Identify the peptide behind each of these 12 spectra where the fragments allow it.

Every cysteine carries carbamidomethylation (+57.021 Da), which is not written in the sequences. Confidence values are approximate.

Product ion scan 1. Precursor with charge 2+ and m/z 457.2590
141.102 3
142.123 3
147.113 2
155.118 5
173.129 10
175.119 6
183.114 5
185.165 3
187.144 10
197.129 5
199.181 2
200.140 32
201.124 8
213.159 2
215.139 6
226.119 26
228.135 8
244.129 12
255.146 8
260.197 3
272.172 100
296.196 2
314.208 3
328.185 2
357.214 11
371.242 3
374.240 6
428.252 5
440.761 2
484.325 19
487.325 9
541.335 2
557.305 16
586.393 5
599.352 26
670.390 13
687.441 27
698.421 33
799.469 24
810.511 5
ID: NLSLVDPR (90%)
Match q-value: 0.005
Peak annotations: internal-LS-CO 173.129, y1 175.119, internal-LS-H2O 183.114, internal-LV-CO 185.165, a2 200.140, internal-LS 201.124, internal-LV 213.159, b2 228.135, y2-NH3 255.146, y2 272.172, internal-LSL-H2O 296.196, internal-LSL 314.208, internal-LVD 328.185, b4 428.252, y5 599.352, y7 799.469

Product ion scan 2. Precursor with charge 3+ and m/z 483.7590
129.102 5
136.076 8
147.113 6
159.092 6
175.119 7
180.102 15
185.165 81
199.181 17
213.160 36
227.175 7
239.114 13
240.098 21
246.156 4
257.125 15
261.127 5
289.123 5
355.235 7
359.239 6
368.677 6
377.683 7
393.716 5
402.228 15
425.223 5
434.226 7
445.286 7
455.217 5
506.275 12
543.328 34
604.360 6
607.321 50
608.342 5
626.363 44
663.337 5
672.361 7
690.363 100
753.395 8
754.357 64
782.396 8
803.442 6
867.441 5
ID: no peptide assigned

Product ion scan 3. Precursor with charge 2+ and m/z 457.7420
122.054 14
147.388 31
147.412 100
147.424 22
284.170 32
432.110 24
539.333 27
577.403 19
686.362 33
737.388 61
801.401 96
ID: IDM[+15.9949]AALHK (90%)
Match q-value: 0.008
Peak annotations: y2 284.170, y5 539.333, y6 686.362, y7 801.401

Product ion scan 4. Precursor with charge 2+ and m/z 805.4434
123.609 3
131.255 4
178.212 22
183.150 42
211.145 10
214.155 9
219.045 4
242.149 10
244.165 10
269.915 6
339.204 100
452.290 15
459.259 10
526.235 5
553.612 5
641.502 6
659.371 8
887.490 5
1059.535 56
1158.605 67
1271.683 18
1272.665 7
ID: LPAGIEPATRCVVAR (25%); anything else (75%)
Peak annotations: a2 183.150, b2 211.145, internal-AGI 242.149, b4 339.204, b5 452.290, y10 1158.605, y11 1271.683

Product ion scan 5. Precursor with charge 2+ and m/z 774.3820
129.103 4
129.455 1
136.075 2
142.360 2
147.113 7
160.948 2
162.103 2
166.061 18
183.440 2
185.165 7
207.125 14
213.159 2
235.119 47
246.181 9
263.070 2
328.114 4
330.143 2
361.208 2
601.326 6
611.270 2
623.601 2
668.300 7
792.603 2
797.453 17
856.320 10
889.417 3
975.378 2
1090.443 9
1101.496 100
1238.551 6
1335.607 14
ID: none found

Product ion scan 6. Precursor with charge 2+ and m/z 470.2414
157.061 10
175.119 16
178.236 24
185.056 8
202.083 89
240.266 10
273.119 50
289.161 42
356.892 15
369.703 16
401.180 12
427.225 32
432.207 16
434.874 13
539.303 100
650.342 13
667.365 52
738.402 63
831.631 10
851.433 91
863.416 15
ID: unidentified

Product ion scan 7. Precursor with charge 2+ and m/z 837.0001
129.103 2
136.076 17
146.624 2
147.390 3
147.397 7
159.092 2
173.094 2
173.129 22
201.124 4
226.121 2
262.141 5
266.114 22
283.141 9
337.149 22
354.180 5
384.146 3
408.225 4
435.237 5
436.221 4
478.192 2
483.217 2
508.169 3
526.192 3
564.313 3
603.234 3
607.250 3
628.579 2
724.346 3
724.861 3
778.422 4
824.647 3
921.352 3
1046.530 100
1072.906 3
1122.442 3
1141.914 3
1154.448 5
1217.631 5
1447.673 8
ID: no peptide assigned

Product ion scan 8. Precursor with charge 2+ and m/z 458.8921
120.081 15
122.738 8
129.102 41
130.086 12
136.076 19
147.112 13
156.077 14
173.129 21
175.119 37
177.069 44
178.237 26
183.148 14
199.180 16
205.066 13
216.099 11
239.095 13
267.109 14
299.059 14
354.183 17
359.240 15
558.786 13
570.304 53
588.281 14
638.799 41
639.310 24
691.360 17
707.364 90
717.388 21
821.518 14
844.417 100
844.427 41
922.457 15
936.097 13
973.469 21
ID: unassigned

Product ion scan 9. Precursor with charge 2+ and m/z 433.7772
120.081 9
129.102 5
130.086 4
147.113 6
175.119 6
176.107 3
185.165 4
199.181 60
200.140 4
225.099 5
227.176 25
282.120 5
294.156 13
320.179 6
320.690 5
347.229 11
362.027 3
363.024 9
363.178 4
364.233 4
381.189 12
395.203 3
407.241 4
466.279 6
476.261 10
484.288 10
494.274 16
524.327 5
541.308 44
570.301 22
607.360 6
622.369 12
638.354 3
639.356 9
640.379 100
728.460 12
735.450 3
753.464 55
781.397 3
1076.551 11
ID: ILVGHSLK (99%)
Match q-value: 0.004
Peak annotations: y1-H2O 129.102, y1-NH3 130.086, y1 147.113, a2 199.181, internal-HS 225.099, b2 227.176, internal-GHS 282.120, internal-VGH 294.156, y6^2 320.690, y3 347.229, internal-VGHS 381.189, internal-GHSL 395.203, internal-LVGH 407.241, y4-H2O 466.279, y4 484.288, y5 541.308, b6 607.360, y6-H2O 622.369, y6 640.379, y7-H2O 735.450, y7 753.464

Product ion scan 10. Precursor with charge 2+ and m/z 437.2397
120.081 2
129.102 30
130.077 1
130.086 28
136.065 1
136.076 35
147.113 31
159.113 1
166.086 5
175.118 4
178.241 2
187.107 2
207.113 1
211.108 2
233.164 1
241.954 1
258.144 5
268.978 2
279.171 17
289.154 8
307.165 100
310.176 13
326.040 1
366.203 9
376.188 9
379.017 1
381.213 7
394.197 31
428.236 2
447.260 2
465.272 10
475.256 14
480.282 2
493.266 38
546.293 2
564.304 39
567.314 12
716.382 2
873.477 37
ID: no peptide assigned

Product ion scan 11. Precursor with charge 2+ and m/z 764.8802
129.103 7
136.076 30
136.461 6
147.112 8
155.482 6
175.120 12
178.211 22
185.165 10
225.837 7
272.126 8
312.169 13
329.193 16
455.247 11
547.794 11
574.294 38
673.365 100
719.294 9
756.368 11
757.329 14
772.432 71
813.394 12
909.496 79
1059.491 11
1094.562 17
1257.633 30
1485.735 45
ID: unidentified

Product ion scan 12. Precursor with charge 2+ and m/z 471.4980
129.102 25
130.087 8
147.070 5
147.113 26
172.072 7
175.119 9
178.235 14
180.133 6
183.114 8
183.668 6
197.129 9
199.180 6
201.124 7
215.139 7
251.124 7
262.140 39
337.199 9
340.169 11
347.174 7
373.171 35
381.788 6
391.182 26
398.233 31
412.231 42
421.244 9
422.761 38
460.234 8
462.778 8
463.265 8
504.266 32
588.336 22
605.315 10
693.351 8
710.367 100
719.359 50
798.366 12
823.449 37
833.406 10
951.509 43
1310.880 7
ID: unassigned

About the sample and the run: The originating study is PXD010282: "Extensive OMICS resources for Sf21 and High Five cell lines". The study's record names Spodoptera frugiperda and Trichoplusia ni. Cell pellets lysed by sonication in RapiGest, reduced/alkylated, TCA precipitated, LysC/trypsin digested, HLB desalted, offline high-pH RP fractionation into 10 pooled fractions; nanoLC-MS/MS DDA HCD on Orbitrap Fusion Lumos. Proteolysis was carried out with trypsin. Charge deconvolution was applied to those fragments whose charge was readable.